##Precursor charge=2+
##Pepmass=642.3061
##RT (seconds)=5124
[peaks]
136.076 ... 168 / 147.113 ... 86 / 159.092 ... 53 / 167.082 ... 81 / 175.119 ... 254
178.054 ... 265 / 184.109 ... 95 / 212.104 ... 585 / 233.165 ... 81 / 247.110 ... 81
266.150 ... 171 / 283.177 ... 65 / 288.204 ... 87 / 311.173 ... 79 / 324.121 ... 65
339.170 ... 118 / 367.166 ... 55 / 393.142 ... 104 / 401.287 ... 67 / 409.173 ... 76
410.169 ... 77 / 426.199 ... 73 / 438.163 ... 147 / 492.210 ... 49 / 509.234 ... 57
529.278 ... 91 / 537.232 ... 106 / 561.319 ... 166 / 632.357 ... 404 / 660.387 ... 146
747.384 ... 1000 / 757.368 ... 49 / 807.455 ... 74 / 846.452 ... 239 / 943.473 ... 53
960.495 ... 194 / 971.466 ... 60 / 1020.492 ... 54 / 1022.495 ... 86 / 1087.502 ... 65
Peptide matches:
1) (-17.03)-QDPNVDAC(+57.02)LLR | 0.99
Elemental formula: C53H86N16O19S
Backbone bonds with an ion: 9 of 10
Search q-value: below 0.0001
Measured neutral mass: 1282.598 Da
Matched peaks: {"747.384": "y6", "212.104": "internal PN", "632.357": "y5", "175.119": "y1", "846.452": "y7", "960.495": "y8", "561.319": "y4", "438.163": "b4", "537.232": "b5", "184.109": "internal PN-CO", "529.278": "y9++", "288.204": "y2", "311.173": "internal PNV", "410.169": "a4", "426.199": "internal DPNV", "401.287": "y3", "324.121": "b3", "509.234": "a5", "943.473": "y8-NH3"}

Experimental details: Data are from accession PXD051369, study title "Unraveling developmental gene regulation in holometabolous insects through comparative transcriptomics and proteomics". This sample is of Bombyx mori origin. Protease for the digest: trypsin. Mass spectrometer Orbitrap Exploris 480, fragmentation HCD.